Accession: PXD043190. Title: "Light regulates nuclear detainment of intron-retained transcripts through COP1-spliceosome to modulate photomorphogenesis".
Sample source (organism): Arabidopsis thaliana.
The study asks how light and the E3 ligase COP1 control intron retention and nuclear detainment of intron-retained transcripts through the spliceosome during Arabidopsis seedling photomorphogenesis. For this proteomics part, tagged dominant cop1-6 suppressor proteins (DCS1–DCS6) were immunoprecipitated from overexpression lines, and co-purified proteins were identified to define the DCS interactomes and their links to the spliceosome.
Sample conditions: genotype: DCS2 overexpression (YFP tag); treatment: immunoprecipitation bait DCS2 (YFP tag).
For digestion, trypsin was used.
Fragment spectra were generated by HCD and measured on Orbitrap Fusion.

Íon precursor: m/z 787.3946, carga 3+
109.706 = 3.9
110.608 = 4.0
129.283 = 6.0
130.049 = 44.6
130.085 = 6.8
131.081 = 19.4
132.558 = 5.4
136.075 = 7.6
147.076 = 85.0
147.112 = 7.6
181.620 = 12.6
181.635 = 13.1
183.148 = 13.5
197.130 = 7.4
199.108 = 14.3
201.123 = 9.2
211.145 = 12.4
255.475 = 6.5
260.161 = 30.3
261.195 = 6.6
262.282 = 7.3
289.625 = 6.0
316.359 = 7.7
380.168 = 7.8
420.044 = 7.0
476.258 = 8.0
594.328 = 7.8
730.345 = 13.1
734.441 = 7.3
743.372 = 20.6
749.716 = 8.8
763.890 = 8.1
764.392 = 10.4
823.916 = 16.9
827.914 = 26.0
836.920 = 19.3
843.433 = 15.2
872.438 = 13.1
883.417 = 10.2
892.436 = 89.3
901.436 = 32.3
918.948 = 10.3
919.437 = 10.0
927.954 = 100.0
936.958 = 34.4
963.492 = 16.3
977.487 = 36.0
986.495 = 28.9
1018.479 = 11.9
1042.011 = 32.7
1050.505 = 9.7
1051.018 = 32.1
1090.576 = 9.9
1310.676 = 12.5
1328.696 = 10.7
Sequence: EPPAVLRPTETHSEQEAVEIQ (90%)
Mods: none
Calculated monoisotopic mass: 2359.1656 Da
Error: -1.5 ppm
Intensity explained: 66%
Precursor neutral mass: 2359.162 Da
Residues whose order the peaks leave open: E1-E10, T11-H12, S13-Q15
Annotation:
m/z 147.076: y1
m/z 260.161: y2
m/z 1090.576: b10
m/z 1328.696: b12
m/z 836.920: b15 2+
m/z 901.436: b16 2+
m/z 936.958: b17 2+
m/z 986.495: b18 2+
m/z 1051.018: b19 2+
m/z 130.049: y1-NH3
m/z 476.258: b5-H2O
m/z 1310.676: b12-H2O
m/z 763.890: b14-H2O 2+
m/z 827.914: b15-H2O 2+
m/z 892.436: b16-H2O 2+
m/z 927.954: b17-H2O 2+
m/z 977.487: b18-H2O 2+
m/z 1042.011: b19-H2O 2+
m/z 199.108: a2
m/z 764.392: b14-H2O 2+ 13C